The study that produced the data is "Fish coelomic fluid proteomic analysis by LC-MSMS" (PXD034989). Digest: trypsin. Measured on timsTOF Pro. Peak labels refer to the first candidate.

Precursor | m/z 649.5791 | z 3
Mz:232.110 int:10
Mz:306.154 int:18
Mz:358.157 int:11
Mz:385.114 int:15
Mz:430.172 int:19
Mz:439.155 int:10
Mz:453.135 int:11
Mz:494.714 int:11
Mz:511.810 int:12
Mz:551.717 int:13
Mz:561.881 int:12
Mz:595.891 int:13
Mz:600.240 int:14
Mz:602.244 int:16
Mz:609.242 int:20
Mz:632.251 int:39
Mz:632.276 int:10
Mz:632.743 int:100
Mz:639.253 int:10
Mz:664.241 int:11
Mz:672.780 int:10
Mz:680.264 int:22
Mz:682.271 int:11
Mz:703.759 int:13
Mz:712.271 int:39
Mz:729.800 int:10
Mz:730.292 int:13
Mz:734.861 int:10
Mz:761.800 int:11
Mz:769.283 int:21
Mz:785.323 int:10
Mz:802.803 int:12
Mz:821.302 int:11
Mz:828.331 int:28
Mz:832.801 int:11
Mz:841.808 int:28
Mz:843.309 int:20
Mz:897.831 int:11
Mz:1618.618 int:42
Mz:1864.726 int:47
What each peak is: 306.154 is y_2 +MR, 632.251 is y_11^2+, 712.271 is y_12^2+ +C[+57.0215], 761.800 is y_13^2+ +V, 841.808 is y_14^2+ +C[+57.0215], 821.302 is b_14^2+, 680.264 is y_12-CH4SO^2+, 703.759 is y_12-NH3^2+, 729.800 is y_13-CH4SO^2+, 1618.618 is y_14-CH4SO, 832.801 is y_14-H2O^2+
Leading candidate: YTC[+57.0215]VC[+57.0215]PDHM[+15.9949]AM[+15.9949]GADMR
Confidence in the match: 0.85
Other contenders: other (0.15)
Elemental formula: C76H119N23O27S5
Mass error: -4.9 ppm
Bonds covered: 5 of 15
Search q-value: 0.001
Protein match: Low-density lipoprotein receptor-like (ldlrb, A0A8D0DDB6)
Residues whose order the peaks leave open: Y1-T2, P6-D14, M15-R16